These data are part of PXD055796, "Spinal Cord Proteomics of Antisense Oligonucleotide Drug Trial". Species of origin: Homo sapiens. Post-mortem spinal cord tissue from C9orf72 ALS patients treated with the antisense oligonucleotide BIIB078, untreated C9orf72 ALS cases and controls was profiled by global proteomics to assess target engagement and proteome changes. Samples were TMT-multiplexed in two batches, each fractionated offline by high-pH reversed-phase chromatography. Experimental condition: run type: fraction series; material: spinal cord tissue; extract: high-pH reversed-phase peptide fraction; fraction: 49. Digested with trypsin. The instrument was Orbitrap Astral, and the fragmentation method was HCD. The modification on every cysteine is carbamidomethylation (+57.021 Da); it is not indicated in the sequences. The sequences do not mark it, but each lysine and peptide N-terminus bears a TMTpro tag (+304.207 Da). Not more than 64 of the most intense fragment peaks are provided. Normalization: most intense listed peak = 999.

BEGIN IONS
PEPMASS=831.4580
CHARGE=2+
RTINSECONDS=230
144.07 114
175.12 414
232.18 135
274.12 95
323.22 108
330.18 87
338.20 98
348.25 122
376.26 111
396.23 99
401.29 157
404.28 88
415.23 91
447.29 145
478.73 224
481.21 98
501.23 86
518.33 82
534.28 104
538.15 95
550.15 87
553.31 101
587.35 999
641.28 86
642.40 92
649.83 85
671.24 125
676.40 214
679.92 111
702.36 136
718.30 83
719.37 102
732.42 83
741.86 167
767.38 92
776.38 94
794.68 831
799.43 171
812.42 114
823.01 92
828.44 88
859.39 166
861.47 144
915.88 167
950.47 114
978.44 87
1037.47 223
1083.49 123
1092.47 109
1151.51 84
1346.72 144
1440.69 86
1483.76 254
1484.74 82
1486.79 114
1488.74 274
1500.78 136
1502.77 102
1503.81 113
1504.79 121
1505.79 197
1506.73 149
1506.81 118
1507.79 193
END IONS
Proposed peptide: AAQTGQVDGELIR
Confidence: very strong
Modified residues: only the fixed ones | Theoretical neutral mass: 1660.9069 Da | Bond coverage: 7 of 12 | Protein: Microtubule cross-linking factor 2 (MTCL2, O94964) | Species: Homo sapiens
Assigned peaks:
| m/z | ion |
|---|---|
| 175.12 | y1 +R |
| 401.29 | y3 +LI |
| 587.35 | y5 +GE |
| 376.26 | b1 +A |
| 447.29 | b2 +A |
| 676.40 | b4 +QT |
| 861.47 | b6 +GQ |
| 348.25 | a1 |